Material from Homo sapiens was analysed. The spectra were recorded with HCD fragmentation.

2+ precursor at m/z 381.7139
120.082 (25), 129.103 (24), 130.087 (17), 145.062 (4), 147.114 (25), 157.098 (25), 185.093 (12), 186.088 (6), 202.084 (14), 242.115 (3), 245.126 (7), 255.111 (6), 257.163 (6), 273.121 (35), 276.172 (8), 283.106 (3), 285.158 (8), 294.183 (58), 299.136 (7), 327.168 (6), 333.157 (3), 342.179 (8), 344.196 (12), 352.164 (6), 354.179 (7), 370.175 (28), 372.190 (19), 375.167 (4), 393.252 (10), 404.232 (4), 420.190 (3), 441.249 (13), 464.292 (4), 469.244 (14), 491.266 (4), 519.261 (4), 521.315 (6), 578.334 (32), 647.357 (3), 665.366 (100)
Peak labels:
147.11,y1 +K
294.18,y2 +F
393.25,y3 +V
464.29,y4 +A
521.32,y5 +G
578.33,y6 +G
665.37,y7 +S
185.09,b2 +PS
242.12,b3 +G
299.14,b4 +G
370.18,b5 +A
469.24,b6 +V
129.10,y1-H2O
130.09,y1-NH3
276.17,y2-H2O
647.36,y7-H2O
352.16,b5-H2O
157.10,a2
342.18,a5
441.25,a6
145.06,int(SG)
186.09,int(GGA)
202.08,int(SGG)
273.12,int(SGGA)
285.16,int(GGAV)
120.08,immonium F
Match: PSGGAVFK
Reliability: 99%
Not ruled out: none close
Modifications: none; Theoretical neutral mass: 761.4072 Da; Mass error: +7.9 ppm; Backbone bonds with an ion: 7 of 7; Protein match: Cilia- and flagella-associated protein 298 (CFAP298, P57076); Protein's organism: Homo sapiens; Order not shown by the fragments: none